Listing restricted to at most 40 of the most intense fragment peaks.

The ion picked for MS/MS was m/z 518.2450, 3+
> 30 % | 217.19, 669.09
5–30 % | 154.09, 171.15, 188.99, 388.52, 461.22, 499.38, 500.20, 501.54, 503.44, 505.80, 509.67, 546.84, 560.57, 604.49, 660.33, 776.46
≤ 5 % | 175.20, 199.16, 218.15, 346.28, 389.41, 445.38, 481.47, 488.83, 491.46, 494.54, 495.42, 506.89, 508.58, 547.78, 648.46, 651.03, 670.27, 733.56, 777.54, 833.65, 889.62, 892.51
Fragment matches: none
Putative IDs: no peptide assigned
Precursor neutral mass: 1551.713 Da

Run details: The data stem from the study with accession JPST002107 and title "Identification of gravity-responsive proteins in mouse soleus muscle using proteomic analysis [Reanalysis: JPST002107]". Species of origin: Mus musculus. Conditions of this sample: strain: C57BL/6J; material: soleus muscle; treatment: spaceflight. Proteolysis: trypsin. The experiment used LTQ Orbitrap Elite as its mass spectrometer. Expect fragment mass errors of up to 0.5 m/z.